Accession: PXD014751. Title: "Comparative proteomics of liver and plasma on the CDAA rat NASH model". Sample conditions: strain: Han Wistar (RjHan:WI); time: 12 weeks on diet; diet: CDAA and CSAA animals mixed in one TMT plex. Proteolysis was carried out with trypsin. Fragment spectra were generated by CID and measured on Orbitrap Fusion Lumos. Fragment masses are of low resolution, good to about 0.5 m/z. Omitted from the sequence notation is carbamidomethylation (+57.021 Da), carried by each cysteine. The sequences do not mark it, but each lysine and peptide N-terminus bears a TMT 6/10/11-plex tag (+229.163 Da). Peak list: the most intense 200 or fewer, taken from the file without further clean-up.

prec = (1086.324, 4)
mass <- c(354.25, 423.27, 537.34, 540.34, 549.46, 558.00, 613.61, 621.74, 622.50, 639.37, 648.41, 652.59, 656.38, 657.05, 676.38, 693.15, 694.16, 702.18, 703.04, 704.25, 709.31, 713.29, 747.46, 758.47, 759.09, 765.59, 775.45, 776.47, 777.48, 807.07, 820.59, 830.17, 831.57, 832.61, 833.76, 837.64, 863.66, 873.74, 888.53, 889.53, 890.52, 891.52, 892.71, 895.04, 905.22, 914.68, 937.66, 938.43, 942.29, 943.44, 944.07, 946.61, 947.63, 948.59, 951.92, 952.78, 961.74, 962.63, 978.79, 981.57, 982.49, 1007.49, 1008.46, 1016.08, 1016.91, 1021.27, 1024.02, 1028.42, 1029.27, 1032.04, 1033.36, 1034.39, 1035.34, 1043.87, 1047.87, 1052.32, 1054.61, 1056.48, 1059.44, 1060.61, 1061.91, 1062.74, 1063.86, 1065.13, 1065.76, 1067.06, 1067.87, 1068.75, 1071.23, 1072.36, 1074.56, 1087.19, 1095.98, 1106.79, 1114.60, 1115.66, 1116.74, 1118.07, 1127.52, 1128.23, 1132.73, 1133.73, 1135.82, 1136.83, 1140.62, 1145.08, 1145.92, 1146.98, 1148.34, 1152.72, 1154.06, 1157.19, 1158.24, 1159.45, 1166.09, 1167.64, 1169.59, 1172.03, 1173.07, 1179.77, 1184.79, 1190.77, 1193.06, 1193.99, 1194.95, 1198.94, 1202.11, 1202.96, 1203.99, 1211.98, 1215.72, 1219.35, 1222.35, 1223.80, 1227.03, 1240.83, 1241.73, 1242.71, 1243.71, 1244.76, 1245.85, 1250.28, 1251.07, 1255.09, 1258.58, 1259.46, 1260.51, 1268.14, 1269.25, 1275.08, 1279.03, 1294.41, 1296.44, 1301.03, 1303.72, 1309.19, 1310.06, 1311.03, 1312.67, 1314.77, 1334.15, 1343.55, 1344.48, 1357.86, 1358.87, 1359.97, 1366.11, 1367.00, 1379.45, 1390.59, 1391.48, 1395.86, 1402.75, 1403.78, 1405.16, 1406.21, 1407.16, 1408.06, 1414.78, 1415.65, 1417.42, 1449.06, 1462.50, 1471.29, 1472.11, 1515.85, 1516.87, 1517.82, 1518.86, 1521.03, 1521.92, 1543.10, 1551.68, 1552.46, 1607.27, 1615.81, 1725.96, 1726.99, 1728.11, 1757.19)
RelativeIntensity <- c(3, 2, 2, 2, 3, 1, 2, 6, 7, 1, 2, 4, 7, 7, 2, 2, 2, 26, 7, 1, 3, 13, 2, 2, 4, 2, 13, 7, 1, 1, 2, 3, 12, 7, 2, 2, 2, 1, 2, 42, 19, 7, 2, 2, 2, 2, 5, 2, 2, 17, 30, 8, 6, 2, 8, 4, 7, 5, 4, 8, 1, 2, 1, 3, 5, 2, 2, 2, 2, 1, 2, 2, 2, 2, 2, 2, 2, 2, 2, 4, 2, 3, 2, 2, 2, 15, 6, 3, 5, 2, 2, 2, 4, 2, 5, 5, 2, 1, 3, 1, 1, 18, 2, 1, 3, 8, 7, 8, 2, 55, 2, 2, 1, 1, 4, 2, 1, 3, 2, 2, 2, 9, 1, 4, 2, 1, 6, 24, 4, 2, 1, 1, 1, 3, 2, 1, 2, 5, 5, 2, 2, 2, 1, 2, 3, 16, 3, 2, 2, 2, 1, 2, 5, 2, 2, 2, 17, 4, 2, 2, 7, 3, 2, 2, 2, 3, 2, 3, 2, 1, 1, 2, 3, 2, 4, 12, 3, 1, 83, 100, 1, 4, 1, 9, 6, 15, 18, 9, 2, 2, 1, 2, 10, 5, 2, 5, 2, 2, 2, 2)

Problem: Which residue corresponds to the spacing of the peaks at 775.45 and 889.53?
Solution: The difference is 114.08, which corresponds to asparagine (N), residue mass 114.04.

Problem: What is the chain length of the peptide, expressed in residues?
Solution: The peptide is 35 residues long.

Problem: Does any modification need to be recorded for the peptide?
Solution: Modifications to report: none.

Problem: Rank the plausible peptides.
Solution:
1) TACGGVNPQQCLPITLDVGTENEELLKDPLYIGLR: 99%

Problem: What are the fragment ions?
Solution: 702.18 (b11²⁺), 775.45 (b6), 776.47 (b6 M+1), 831.57 (y7), 832.61 (y7 M+1), 889.53 (b7), 890.52 (b7 M+1), 943.44 (y23³⁺), 946.61 (y8), 947.63 (y8 M+1), 951.92 (y14²⁺), 1067.06 (y16²⁺), 1114.60 (b9), 1242.71 (b10), 1243.71 (b10 M+1), 1402.75 (b11), 1403.78 (b11 M+1), 1414.78 (y23²⁺), 1471.29 (y24²⁺), 1515.85 (b12)

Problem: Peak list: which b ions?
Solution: b6, b7, b9, b10, b11 and b12.

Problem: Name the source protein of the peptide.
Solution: NADP-dependent malic enzyme (Me1, P13697), residues 178 to 212.